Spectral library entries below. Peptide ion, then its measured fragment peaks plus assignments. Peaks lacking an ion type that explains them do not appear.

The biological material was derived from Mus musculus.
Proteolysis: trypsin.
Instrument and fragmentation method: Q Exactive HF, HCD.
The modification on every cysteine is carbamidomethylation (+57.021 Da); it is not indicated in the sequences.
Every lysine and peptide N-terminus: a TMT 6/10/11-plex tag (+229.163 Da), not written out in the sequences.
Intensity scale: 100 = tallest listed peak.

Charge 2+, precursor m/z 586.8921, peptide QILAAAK
-----
157.134  1 (internal-LA-28)
185.129  3 (internal-LA)
199.180  2 (internal-IL-28)
227.175  4 (internal-IL)
230.170  100 (intact tag)
256.165  2 (internal-LAA)
298.212  3 (internal-ILA)
327.202  2 (internal-LAAA)
330.233  38 (a1)
358.228  93 (b1)
369.249  2 (internal-ILAA)
376.275  28 (y1)
443.317  15 (a2)
447.312  27 (y2)
471.313  47 (b2)
518.350  25 (y3)
556.402  5 (a3)
584.397  34 (b3)
589.387  31 (y4)
627.438  2 (a4)
638.408  1 (b4-17)
655.434  29 (b4)
702.471  24 (y5)
726.471  16 (b5)
797.510  5 (b6)
815.556  12 (y6)
-----
Estimated probability: 0.99

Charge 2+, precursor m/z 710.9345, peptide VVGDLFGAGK
-----
120.081  7 (Imm-F)
230.170  100 (intact tag)
272.124  2 (internal-VGD)
301.243  32 (a1)
329.238  42 (b1)
376.275  11 (y1)
428.307  7 (b2)
433.296  14 (y2)
485.328  2 (b3)
504.334  4 (y3)
561.355  18 (y4)
600.355  34 (b4)
708.424  8 (y5)
713.439  7 (b5)
821.507  7 (y6)
860.506  4 (b6)
917.530  3 (b7)
993.554  10 (y8)
1092.626  3 (y9)
-----
Estimated probability: 0.99